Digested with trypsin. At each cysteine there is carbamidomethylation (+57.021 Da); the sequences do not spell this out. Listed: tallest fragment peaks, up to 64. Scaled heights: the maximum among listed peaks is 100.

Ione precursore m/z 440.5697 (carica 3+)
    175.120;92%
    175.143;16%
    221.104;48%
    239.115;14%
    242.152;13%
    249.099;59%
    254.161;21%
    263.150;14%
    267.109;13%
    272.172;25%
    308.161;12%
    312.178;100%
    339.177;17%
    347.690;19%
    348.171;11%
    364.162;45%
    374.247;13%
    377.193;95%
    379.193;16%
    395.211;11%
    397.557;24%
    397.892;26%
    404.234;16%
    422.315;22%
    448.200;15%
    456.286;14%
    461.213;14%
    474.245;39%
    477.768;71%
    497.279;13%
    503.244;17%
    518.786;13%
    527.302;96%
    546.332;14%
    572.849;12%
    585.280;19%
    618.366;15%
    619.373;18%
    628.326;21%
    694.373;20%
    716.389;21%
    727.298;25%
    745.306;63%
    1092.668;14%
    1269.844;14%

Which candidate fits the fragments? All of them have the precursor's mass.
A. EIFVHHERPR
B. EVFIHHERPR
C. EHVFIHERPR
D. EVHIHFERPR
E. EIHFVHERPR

Option: C; peptide: EHVFIHERPR.

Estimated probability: 0.99
Labelled peaks: {"y1": 175.12, "y2": 272.17, "y5": 694.37, "y5 2+": 347.69, "y6 2+": 404.23, "y7 2+": 477.77, "y8 2+": 527.30, "y9 3+": 397.56, "b2": 267.11, "y2-H2O": 254.16, "y5-NH3 2+": 339.18, "y8-NH3 2+": 518.79, "b2-H2O": 249.10, "b3-H2O": 348.17, "a2": 239.12, "y9 3+ isotope": 397.89}